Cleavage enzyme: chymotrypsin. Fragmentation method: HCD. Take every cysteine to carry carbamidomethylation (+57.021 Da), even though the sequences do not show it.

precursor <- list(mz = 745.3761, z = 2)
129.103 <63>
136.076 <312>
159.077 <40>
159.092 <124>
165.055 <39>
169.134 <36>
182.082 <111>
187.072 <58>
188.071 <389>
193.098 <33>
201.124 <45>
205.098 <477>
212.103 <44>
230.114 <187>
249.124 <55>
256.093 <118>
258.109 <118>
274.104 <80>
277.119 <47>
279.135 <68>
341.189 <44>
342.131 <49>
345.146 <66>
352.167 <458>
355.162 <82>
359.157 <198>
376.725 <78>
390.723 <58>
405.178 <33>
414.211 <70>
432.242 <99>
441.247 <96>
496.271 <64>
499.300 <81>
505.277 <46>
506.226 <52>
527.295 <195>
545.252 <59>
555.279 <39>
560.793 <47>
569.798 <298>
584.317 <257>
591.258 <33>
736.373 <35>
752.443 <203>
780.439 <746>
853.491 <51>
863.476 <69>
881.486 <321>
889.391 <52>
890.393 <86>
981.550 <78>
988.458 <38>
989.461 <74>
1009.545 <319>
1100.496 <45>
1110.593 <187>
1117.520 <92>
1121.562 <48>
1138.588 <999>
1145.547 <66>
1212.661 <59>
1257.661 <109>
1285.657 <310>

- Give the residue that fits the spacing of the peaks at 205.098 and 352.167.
  The separation is 147.069, consistent with phenylalanine (F) at residue mass 147.068.

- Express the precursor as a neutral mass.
  1488.738 Da, calculated as (m/z − 1.00728) × 2.

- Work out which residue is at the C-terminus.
  Tryptophan (W)

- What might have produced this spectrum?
  1. REQLGPVTQEFW, probability 99%

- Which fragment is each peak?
  205.098	y1
352.167	y2
414.211	b3
527.295	b4
584.317	b5
341.189	b6²⁺
780.439	b7
390.723	b7²⁺
881.486	b8
441.247	b8²⁺
1009.545	b9
505.277	b9²⁺
1138.588	b10
569.798	b10²⁺
1285.657	b11
591.258	y4-H2O
863.476	b8-H2O
432.242	b8-H2O²⁺
496.271	b9-H2O²⁺
1121.562	b10-NH3
560.793	b10-H2O²⁺
499.300	a4
752.443	a7
853.491	a8
981.550	a9
1110.593	a10
1257.661	a11
736.373	precursor-H2O²⁺
201.124	int(VT)
212.103	int(TQ-H2O)
230.114	int(TQ)
249.124	int(EF-CO)
258.109	int(EQ)
277.119	int(EF)
359.157	int(TQE)
405.178	int(QEF)
506.226	int(TQEF)
555.279	int(PVTQE)
159.092	immonium W

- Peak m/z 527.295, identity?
  The ion at m/z 527.295 is b4, corresponding to the first 4 residues (REQL), charge 1+.

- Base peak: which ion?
  What appears at m/z 1138.588 is b10, namely the first 10 residues (REQLGPVTQE), charge 1+.

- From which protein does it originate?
  Apolipoprotein A-I (APOA1, P02647), residues 85 to 96; the same sequence is also encoded elsewhere (other genes: 1).